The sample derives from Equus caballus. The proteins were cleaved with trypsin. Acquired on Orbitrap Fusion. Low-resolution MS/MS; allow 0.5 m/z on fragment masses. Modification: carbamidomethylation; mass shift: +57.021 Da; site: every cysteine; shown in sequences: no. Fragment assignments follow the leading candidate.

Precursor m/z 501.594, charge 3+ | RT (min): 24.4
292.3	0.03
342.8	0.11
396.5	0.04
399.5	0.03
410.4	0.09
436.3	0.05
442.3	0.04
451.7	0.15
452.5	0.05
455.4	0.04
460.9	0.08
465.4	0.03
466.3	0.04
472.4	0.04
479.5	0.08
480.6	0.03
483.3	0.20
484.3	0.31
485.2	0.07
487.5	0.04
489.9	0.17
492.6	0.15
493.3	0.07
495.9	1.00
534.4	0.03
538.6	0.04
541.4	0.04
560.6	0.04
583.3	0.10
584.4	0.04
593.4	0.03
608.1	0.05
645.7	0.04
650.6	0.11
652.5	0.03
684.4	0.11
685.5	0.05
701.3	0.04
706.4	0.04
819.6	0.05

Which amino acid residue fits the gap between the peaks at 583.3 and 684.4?
The separation is 101.1, consistent with threonine (T) at residue mass 101.0.

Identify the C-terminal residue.
R, that is, arginine.

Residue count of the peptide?
The peptide is 12 residues long.

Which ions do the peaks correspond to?
436.3,y3
583.3,y4
684.4,y5
342.8,y5^2
706.4,b6
819.6,b7
410.4,b7^2
460.9,b8^2
534.4,b9^2
541.4,b5-18
451.7,b8-18^2
495.9,precursor-18^3
584.4,y4+i
685.5,y5+i

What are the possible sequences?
{"LSKTEFLTFM[+15.9949]NR": "firm"}

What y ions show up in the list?
y3, y4 and y5.